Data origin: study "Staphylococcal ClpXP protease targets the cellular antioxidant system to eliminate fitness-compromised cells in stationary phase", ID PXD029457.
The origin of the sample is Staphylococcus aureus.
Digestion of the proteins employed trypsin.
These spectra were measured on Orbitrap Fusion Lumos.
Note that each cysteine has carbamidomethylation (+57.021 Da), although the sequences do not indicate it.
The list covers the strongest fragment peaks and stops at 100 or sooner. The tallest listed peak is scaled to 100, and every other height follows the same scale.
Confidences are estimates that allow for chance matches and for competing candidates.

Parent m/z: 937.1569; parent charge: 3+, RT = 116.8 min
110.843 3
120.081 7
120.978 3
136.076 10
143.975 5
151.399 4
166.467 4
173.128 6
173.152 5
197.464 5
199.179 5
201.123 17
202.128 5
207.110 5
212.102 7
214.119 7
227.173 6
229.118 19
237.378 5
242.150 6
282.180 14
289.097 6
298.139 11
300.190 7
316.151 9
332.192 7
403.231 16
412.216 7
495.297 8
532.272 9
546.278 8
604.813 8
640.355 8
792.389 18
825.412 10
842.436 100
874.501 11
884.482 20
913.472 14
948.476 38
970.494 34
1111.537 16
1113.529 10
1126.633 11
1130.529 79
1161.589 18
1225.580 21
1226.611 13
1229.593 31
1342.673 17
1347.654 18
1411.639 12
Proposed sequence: LSVLNVNVGNDTLQIVCGAPNVEAGQK
P(correct): 0.90
PTMs: only the fixed ones
Chemical formula: C119H201N35O41S
Precursor mass error: +1.7 ppm
Bonds covered: 11 of 26
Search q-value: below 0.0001
Order not fixed by the main ion series: L1-S2, L4-Q14, P20-V22, G25-K27
Peaks accounted for: 173.128 = a2; 201.123 = b2; 202.128 = b2+i; 212.102 = internal PN; 214.119 = internal NV; 229.118 = internal VE; 242.150 = internal LQ; 282.180 = b3-H2O; 289.097 = internal CGA; 300.190 = b3; 332.192 = y3; 403.231 = y4; 532.272 = y5; 825.412 = y8-NH3; 842.436 = y8; 913.472 = y9; 970.494 = y10; 1130.529 = y11; 1229.593 = y12; 1342.673 = y13